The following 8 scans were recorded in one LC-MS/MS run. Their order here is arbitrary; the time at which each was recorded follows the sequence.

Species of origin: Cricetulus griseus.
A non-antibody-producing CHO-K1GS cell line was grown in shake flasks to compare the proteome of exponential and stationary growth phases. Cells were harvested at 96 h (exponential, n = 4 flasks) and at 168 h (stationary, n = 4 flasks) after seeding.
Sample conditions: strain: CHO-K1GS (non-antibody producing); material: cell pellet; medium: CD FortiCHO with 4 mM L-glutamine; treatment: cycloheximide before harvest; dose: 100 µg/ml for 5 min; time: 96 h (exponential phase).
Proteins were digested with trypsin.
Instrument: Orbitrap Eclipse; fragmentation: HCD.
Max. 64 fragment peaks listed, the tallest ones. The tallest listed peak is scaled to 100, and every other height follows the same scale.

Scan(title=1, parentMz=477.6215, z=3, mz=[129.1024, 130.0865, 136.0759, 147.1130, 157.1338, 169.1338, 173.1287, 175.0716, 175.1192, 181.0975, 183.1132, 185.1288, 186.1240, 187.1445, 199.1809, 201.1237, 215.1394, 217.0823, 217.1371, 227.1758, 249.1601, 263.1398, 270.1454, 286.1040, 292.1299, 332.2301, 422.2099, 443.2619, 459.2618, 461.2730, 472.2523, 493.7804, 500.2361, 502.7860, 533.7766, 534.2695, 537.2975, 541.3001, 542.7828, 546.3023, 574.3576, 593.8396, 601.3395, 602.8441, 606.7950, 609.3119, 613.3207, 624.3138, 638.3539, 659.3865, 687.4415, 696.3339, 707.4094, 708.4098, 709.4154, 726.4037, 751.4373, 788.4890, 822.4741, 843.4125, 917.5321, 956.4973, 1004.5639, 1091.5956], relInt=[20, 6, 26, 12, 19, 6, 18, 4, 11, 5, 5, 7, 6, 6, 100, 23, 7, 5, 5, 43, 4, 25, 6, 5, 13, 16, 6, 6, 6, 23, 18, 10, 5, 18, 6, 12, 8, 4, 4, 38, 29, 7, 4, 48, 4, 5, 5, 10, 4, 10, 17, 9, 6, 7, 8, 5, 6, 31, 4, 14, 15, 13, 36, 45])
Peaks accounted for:
199.1809 a2
602.8441 y11++
1091.5956 y10
227.1758 b2
546.3023 y10++
1004.5639 y9
788.4890 y7
574.3576 y5
201.1237 internal LS
461.2730 y4
129.1024 y1-H2O
173.1287 internal LS-CO
502.7860 y9++
687.4415 y6
332.2301 y3
917.5321 y8
147.1130 y1
493.7804 y9-H2O++
659.3865 y12++
537.2975 y10-H2O++
215.1394 internal TL
593.8396 y11-H2O++
443.2619 y4-H2O
186.1240 internal GK
130.0865 y1-NH3
187.1445 internal TL-CO
217.0823 internal SE
183.1132 internal LS-H2O
726.4037 b7-H2O
175.0716 internal SS
Best match: LLLSSETLIEGKK, 0.99
Another precursor seems to contribute: ALYQLFSHPAER, 3+, precursor 477.92. Ions: y1 175.1192, b2 185.1288, y4 472.2523, y5 609.3119, y7 843.4125, y8 956.4973
Elution time: 56.1 minutes

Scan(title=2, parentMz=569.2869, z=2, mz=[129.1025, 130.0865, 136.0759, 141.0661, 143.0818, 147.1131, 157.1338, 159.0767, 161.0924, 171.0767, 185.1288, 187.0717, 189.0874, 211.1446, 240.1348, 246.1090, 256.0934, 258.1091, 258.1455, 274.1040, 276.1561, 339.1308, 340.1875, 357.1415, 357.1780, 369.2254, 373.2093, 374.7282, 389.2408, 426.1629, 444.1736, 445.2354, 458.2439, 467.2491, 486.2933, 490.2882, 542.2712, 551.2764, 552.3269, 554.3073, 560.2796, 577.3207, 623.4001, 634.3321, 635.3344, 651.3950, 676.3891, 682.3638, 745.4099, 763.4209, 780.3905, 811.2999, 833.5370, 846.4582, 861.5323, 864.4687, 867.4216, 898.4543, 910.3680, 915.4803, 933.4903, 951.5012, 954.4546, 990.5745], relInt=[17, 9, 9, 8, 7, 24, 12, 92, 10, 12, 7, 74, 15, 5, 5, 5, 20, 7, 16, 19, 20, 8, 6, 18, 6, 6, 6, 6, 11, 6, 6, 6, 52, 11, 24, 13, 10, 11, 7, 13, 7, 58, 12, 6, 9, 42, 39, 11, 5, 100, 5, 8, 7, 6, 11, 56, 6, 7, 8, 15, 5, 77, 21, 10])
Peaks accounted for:
763.4209 y7
159.0767 a2
951.5012 y9
187.0717 b2
577.3207 y5
864.4687 y8
676.3891 y6
147.1131 y1
256.0934 b3-H2O
276.1561 y2
274.1040 b3
357.1415 b4-H2O
129.1025 y1-H2O
258.1455 y2-H2O
189.0874 internal ST
490.2882 y4
171.0767 internal ST-H2O
389.2408 y3
467.2491 y9-H2O++
161.0924 internal ST-CO
130.0865 y1-NH3
560.2796 prec-H2O++
444.1736 b5-H2O
373.2093 y7-H2O++
846.4582 y8-H2O
745.4099 y7-H2O
246.1090 a3
933.4903 y9-H2O
Best match: DASTSVSTLEK, 0.99
Another precursor seems to contribute: RQPGLVPLEK, 2+, precursor 568.84. Ions: y4 486.2933, b5 552.3269, b6 651.3950, b8 861.5323, b9 990.5745
Elution time: 34.1 minutes

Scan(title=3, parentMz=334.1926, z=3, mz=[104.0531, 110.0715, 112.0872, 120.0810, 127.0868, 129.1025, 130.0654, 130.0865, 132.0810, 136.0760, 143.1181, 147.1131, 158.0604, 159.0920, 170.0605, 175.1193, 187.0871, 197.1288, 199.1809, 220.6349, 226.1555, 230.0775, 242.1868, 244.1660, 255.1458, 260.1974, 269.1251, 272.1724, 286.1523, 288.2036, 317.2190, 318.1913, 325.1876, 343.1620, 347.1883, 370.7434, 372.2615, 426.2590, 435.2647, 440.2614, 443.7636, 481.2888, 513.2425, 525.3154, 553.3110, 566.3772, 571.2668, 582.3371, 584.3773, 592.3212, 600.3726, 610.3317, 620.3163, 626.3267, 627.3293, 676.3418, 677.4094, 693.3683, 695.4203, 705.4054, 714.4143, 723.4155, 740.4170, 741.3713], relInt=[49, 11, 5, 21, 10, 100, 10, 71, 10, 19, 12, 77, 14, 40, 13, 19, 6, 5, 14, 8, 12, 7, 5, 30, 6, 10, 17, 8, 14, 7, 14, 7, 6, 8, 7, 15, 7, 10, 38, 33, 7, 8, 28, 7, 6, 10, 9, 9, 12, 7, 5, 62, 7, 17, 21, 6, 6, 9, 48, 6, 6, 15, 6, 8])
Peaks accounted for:
129.1025 y1-H2O
147.1131 y1
130.0865 y1-NH3
104.0531 immonium M
435.2647 y8++
244.1660 y5++
370.7434 y7++
317.2190 y3
584.3773 y6
426.2590 y8-H2O++
260.1974 y2
571.2668 b5
741.3713 b7
325.1876 internal PGLG
242.1868 y2-H2O
112.0872 immonium R-NH3
Best match: MERPGLGIK, 0.99
Elution time: 29.2 minutes

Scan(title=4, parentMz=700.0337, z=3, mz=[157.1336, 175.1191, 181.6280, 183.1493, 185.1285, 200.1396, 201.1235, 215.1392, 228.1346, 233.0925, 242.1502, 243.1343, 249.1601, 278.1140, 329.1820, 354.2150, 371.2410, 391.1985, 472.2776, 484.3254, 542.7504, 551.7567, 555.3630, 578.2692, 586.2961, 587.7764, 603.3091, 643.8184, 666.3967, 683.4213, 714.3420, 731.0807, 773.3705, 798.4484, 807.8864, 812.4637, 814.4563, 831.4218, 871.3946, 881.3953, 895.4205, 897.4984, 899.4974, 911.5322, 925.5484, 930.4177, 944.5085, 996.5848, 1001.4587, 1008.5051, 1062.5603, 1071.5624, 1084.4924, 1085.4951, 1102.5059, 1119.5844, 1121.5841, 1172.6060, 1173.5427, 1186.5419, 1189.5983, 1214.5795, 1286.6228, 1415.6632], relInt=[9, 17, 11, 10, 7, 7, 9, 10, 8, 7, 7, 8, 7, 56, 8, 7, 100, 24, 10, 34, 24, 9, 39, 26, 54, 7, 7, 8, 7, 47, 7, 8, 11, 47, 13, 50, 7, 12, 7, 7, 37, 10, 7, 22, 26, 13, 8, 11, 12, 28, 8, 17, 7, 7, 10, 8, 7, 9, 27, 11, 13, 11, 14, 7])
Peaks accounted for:
371.2410 y3
812.4637 y7
683.4213 y6
555.3630 y5
484.3254 y4
1173.5427 b11
578.2692 b11-H2O++
925.5484 y8
542.7504 b10-H2O++
175.1191 y1
1286.6228 b12
930.4177 b8
807.8864 b15++
1001.4587 b9
996.5848 y9
215.1392 internal LE-CO
1102.5059 b10
551.7567 b10++
157.1336 internal AL-CO
643.8184 b12++
243.1343 internal LE
714.3420 b6
185.1285 internal AL
354.2150 y3-NH3
1085.4951 b10-H2O 13C
666.3967 y6-NH3
1084.4924 b10-H2O
1415.6632 b13
Best match: KQAQEESEATALEQAIPVR, 0.99
Another precursor seems to contribute: AGVTC(cam)IVLPAENR, 2+, precursor 700.37. Ions: b3 228.1346, b4 329.1820, y5 586.2961, y7 798.4484, b8 814.4563, y8 911.5322, y9 1071.5624, y10 1172.6060
Elution time: 60.2 minutes

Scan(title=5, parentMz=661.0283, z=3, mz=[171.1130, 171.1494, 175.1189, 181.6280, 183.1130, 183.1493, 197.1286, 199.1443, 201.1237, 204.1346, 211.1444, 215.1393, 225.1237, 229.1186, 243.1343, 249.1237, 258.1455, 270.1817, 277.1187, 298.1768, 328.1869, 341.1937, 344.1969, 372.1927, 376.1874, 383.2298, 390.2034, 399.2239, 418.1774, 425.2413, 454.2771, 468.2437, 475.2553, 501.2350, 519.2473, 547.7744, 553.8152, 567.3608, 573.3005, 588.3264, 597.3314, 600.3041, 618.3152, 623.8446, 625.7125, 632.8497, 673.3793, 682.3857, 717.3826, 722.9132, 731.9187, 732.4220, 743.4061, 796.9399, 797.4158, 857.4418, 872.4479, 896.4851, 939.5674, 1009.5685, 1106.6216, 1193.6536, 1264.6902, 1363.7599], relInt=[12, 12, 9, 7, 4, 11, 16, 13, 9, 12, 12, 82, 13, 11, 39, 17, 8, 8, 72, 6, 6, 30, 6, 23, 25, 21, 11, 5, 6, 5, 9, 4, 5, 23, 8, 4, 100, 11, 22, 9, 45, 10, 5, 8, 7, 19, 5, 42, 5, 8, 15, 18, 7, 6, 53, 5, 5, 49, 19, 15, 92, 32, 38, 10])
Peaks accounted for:
553.8152 y10++
1106.6216 y10
215.1393 a2
277.1187 internal FE
797.4158 y7
896.4851 y8
597.3314 y11++
682.3857 y6
243.1343 b2
1264.6902 y12
1193.6536 y11
341.1937 y3
376.1874 internal FEV
372.1927 b3-H2O
501.2350 b4-H2O
632.8497 y12++
732.4220 y14++ 13C
249.1237 internal FE-CO
731.9187 y14++
1009.5685 y9
199.1443 internal VV
225.1237 b2-H2O
171.1494 internal VV-CO
204.1346 y2
211.1444 internal PL
171.1130 internal VA
229.1186 internal EV
183.1493 internal PL-CO
390.2034 b3
567.3608 y5
600.3041 b5-H2O
1363.7599 y13
201.1237 internal EV-CO
588.3264 y11-H2O++
454.2771 y4
519.2473 b4
258.1455 internal VAS
270.1817 internal VVA
722.9132 y14-H2O++
623.8446 y12-H2O++
298.1768 internal SPL
328.1869 internal EVV
618.3152 b5
717.3826 b6
399.2239 internal EVVA
425.2413 internal PLVD
857.4418 b8-H2O
673.3793 y13-H2O++
475.2553 internal FEVV
Best match: ELFEVVASPLVDDLIHGK, 0.99
Elution time: 106.6 minutes

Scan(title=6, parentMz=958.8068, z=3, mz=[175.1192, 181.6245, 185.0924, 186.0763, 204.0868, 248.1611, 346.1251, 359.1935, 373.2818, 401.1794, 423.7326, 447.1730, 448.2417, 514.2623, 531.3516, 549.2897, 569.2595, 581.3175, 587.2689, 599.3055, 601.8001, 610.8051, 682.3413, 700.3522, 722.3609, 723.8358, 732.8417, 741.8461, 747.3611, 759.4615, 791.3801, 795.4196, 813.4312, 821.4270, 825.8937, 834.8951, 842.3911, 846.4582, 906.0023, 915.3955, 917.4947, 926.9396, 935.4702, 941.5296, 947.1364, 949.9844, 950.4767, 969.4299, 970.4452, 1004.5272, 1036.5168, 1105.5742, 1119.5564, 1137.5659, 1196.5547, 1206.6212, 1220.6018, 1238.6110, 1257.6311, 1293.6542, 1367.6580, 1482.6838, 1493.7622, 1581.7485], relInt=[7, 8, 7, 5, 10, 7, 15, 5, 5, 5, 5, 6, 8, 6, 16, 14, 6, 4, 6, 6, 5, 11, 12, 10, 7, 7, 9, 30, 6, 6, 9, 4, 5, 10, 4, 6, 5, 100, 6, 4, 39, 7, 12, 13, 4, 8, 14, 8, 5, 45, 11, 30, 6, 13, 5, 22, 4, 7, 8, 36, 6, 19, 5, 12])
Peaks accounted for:
846.4582 y8
1004.5272 y10
917.4947 y9
1293.6542 y13
741.8461 b14++
1105.5742 y11
1206.6212 y12
1482.6838 b14
346.1251 internal TED
549.2897 y5
1137.5659 b11
935.4702 b9
1581.7485 b15
1036.5168 b10
610.8051 b12-H2O++
821.4270 b8
791.3801 b15++
732.8417 b14-H2O++
448.2417 y4
926.9396 b18-H2O++
722.3609 b7
248.1611 y2
185.0924 internal PS
1238.6110 b12
834.8951 b16++
514.2623 b5
1367.6580 b13
1119.5564 b11-H2O
599.3055 internal PSLTAE
447.1730 internal TTED
423.7326 y8++
970.4452 b19-H2O++
401.1794 b4
359.1935 y3-H2O
825.8937 b16-H2O++
1220.6018 b12-H2O
Best match: ASQNIAHVNTTTEDVSTTSAPSLTAETK, 0.99
Elution time: 49.6 minutes

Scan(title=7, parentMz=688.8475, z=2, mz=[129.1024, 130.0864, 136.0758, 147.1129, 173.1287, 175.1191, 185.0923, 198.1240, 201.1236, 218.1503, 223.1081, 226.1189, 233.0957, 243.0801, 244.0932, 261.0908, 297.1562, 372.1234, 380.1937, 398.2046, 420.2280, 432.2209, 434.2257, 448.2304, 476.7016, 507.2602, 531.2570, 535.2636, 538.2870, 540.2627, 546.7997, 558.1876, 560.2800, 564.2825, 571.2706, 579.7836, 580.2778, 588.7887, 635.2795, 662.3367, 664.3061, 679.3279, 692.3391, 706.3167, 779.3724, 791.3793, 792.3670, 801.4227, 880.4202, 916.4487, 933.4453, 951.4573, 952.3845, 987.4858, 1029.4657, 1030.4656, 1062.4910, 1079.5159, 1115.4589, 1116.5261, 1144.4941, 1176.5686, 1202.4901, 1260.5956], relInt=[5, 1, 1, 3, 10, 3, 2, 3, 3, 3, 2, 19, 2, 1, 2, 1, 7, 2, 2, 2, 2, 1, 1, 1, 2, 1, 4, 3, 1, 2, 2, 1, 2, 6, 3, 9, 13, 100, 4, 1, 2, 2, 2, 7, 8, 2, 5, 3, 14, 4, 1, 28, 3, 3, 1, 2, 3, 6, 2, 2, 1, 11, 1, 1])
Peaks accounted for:
588.7887 y11++
951.4573 y9
226.1189 internal PQ
880.4202 y8
580.2778 y11-NH3++
1176.5686 y11
173.1287 a2
579.7836 y11-H2O++
779.3724 y7
297.1562 internal PQA
1079.5159 y10
564.2825 y5
129.1024 y1-H2O
531.2570 y10-H2O++
147.1129 y1
201.1236 b2
1062.4910 y10-NH3
198.1240 internal PQ-CO
398.2046 internal PQAT
692.3391 y6
420.2280 y3
540.2627 y10++
130.0864 y1-NH3
933.4453 y9-H2O
507.2602 y4
Best match: SLPQATSQGSC(cam)LK, 0.99
Another precursor seems to contribute: EMEADLQQQER, 2+, precursor 688.81. Ions: y1 175.1191, b2 261.0908, y3 432.2209, y4 560.2800, y6 801.4227, y7 916.4487, y8 987.4858, y9 1116.5261
Elution time: 31.8 minutes

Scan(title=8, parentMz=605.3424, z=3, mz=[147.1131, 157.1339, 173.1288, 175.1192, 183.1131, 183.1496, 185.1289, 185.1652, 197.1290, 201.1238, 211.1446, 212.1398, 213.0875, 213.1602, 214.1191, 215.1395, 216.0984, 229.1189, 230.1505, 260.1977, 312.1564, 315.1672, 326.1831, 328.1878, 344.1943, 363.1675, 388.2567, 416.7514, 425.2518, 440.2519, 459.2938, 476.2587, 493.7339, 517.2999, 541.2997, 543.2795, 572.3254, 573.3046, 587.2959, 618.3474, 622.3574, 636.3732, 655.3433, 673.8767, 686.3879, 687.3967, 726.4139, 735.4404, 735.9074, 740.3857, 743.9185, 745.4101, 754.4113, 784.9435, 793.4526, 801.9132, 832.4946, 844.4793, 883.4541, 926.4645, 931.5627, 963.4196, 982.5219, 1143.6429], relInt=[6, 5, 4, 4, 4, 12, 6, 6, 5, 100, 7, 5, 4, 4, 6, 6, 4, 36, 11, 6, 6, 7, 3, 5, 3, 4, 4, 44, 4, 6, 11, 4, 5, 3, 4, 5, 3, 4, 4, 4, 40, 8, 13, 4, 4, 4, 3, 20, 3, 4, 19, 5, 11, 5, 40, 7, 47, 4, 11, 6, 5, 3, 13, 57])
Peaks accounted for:
201.1238 a2
1143.6429 y10
832.4946 y7
416.7514 y7++
622.3574 y5
793.4526 y14++
229.1189 b2
735.4404 y6
743.9185 y13++
982.5219 b9
183.1496 internal PL-CO
883.4541 b8
230.1505 y4++
459.2938 y4
636.3732 y11++
211.1446 internal PL
315.1672 internal VNT
312.1564 internal PDV
214.1191 internal VN
260.1977 y2
440.2519 internal KPDV
147.1131 y1
185.1652 internal IV-CO
931.5627 y8
784.9435 y14-NH3++
328.1878 b3
543.2795 b5
197.1290 internal VP
363.1675 internal YAQ
573.3046 internal PLYAQ
216.0984 internal NT
213.0875 internal PD
686.3879 internal PLYAQL
213.1602 internal IV
388.2567 y3
326.1831 internal NTK-H2O
572.3254 y10++
344.1943 internal NTK
Best match: DIVNTKPDVPLYAQLK, 0.99
Elution time: 69.5 minutes